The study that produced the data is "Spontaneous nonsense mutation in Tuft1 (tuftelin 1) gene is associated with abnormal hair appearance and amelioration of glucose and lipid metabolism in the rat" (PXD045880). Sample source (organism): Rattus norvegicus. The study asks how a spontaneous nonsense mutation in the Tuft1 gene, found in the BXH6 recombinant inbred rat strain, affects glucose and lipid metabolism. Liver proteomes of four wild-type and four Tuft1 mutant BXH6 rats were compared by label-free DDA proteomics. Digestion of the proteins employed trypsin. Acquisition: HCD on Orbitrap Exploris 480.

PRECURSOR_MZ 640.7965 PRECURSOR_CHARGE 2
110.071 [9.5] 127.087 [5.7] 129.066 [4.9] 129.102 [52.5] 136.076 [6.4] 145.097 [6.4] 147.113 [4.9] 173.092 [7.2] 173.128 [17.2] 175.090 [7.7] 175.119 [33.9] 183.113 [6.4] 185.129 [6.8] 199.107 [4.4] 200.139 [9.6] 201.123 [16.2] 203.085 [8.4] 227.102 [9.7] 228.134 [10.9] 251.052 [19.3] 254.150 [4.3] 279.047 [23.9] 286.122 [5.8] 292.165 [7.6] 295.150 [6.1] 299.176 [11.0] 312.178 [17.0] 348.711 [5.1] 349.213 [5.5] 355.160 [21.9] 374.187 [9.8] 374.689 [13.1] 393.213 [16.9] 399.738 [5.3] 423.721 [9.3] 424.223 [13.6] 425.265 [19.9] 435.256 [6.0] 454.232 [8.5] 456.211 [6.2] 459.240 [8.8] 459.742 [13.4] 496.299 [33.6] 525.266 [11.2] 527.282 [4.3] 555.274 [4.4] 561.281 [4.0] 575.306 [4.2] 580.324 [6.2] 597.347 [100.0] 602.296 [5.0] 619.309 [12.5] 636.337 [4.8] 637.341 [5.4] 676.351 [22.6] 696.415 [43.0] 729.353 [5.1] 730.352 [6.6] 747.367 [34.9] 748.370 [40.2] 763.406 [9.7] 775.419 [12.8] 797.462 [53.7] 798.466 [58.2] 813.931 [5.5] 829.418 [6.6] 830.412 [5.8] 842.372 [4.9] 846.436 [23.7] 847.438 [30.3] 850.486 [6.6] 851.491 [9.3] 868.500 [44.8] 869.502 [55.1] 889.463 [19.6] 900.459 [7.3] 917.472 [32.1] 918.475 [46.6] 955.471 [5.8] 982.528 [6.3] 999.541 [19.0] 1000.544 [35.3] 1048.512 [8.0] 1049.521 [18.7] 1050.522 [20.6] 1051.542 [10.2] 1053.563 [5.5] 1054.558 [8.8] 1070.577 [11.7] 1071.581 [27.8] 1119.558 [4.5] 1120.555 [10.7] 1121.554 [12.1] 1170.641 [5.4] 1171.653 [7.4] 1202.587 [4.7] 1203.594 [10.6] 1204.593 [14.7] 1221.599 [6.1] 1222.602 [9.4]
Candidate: C[Methylthio]ELNVTEDALK
Confidence: fairly high, 90%
Molecular formula: C52H89N13O20S2
Theoretical neutral mass: 1279.5788 Da
Matched intensity: 10%
Source protein: ATP-dependent clpX-like chaperone, mitochondrial (Clpx, Q5U2U0)
Organism: Rattus norvegicus
Assigned peaks:
129.10 y1-18
279.05 b2
676.35 y6
889.46 y8
251.05 a2
775.42 y7
147.11 y1
575.31 y5